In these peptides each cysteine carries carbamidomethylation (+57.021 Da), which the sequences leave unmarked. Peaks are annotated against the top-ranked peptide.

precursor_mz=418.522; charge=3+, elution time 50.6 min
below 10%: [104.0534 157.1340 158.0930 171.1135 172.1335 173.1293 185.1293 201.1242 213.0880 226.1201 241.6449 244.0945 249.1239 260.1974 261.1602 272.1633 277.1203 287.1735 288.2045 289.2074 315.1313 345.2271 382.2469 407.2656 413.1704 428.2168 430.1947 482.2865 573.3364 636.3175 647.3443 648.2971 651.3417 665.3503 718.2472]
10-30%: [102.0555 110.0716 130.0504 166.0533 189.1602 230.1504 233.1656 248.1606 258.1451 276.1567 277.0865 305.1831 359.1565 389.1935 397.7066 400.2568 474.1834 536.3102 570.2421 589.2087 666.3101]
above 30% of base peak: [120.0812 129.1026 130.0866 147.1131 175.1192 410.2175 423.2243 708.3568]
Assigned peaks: 147.1131 = y(1) | 276.1567 = y(2) | 423.2243 = y(3) | 536.3102 = y(4) | 665.3503 = y(5) | 359.1565 = b(3) | 474.1834 = b(4) | 589.2087 = b(5) | 718.2472 = b(6) | 129.1026 = y(1)-H2O | 130.0866 = y(1)-NH3 | 258.1451 = y(2)-H2O | 647.3443 = y(5)-H2O | 226.1201 = b(2)-H2O | 102.0555 = immonium E | 120.0812 = immonium F
Assignment: DKDDDEIFEK
Conf.: firm, 99%
Modifications: none
Monoisotopic mass: 1252.5459 Da
Cleavages seen: 7 of 9
Organism: Gallus gallus
Measured neutral mass: 1252.544 Da

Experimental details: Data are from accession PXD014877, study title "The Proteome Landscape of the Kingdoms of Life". Conditions of this sample: organism: Gallus gallus; fraction: high-pH fraction 7. Enzyme used for proteolysis: trypsin. Fragment spectra were generated by HCD and measured on Q Exactive.